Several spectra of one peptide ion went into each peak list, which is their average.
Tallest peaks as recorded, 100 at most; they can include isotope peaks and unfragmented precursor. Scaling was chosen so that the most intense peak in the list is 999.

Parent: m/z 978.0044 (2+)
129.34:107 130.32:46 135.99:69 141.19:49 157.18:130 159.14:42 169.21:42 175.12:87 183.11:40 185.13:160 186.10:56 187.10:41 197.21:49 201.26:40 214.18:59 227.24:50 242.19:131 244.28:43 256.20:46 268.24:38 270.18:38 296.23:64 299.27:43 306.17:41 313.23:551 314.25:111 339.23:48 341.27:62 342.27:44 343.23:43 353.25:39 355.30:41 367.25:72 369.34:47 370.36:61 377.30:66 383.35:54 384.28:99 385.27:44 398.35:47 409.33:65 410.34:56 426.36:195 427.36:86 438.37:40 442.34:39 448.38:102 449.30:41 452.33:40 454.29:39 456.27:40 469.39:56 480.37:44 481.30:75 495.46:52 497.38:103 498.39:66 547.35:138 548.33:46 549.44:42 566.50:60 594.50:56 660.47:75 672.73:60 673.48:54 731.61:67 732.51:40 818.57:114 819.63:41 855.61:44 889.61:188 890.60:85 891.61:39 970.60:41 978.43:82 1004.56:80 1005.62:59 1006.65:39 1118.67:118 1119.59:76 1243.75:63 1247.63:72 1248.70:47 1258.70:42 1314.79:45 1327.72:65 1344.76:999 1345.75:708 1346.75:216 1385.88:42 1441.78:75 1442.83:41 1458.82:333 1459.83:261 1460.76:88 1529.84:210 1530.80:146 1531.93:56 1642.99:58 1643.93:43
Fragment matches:
ion	m/z
y1 +R	175.12
y2 +M	306.17
y3 +A	377.30
y4 +A	448.38
y5 +V	547.35
y6 +I	660.47
y7 +A	731.61
y8 +S	818.57
y9 +A	889.61
y10 +D	1004.56
y11 +N	1118.67
y12 +E	1247.63
y13 +P	1344.76
y14 +N	1458.82
y15 +A	1529.84
y16 +L	1642.99
b2 +AI	185.13
b3 +Q	313.23
b4 +L	426.36
b5 +A	497.38
y13-NH3	1327.72
y14-NH3	1441.78
b3-NH3	296.23
b4-NH3	409.33
b5-NH3	480.37
b6-NH3	594.50
a4	398.35
a5	469.39
a2 or y1-H2O	157.18
y4 13C	449.30
y5 13C	548.33
y7 13C	732.51
y9 13C	890.60
y10 13C	1005.62
y12 13C	1248.70
y13 13C	1345.75
y14-NH3 13C	1442.83
y14 13C	1459.83
y15 13C	1530.80
y16 13C	1643.93
Rank 1: AIQLANPENDASAIVAAMR
Assignment confidence: 0.99
Could also be: -
PTMs: none
Bonds covered: 17 of 18

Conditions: The sample is from Zea mays. Dissociation method: HCD. The fragment scans are low resolution (about ±0.5 m/z).